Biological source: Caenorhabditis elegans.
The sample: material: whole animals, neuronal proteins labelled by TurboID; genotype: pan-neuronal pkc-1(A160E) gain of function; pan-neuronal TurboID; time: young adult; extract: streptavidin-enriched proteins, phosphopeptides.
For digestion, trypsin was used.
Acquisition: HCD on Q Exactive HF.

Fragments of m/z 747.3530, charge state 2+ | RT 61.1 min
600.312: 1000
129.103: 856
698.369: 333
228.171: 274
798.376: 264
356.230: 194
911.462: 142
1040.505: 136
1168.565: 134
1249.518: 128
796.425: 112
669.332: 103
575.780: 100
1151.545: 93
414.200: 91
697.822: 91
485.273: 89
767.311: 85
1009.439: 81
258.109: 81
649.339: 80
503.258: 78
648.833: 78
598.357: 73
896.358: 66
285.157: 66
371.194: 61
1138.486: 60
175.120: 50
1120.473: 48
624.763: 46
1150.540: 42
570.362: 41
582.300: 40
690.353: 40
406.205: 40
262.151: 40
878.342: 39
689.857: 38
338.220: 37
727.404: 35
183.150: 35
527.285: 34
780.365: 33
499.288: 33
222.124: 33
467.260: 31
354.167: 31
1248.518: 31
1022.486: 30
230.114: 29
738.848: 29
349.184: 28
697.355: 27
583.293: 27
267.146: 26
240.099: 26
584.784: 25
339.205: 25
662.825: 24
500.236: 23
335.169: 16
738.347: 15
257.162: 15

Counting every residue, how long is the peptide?
Its length is 13 residues.

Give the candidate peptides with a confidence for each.
* VKQEIES[Phospho]PPGSSR, probability 0.99

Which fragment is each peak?
y(1) (175.12); y(2) (262.15); y(3) (349.18); y(4) (406.21); y(5) (503.26); y(6) (600.31); y(7) (767.31); y(8) (896.36); y(9) (1009.44); y(10) (1138.49); y(12) 2+ (697.82); b(2) (228.17); b(3) (356.23); b(4) (485.27); b(5) (598.36); b(6) (727.40); y(6)-H2O (582.30); y(7)-H3PO4 (669.33); y(7)-H3PO4 2+ (335.17); y(8)-H3PO4 (798.38); y(8)-H2O (878.34); y(9)-H3PO4 (911.46); y(10)-H3PO4 (1040.51); y(10)-H2O (1120.47); y(11)-H3PO4 (1168.57); y(11)-H2O (1248.52); y(11)-NH3 (1249.52); y(11)-H3PO4 2+ (584.78); y(11)-H2O 2+ (624.76); y(12)-H3PO4 2+ (648.83); b(3)-H2O (338.22); b(3)-NH3 (339.21); b(4)-H2O (467.26); b(7)-H3PO4 (796.43); a(5) (570.36); precursor-H3PO4 2+ (698.37); precursor-H2O 2+ (738.35); precursor-NH3 2+ (738.85); internal QE-CO (230.11); internal QE-H2O (240.10); internal KQ (257.16); internal QE (258.11); internal QEI (371.19); internal KQEI (499.29); internal QEIE (500.24); y(12)-H3PO4 2+ isotope (649.34)

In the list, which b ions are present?
b2, b3, b4, b5 and b6.

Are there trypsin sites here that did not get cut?
Cleavage did not occur after K2; the total is 1.

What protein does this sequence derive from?
MADF domain-containing protein (C06A6.2, H2KYH8), residues 461 to 473.

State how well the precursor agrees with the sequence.
The mass error is -0.6 ppm, as the calculated m/z is 747.3534.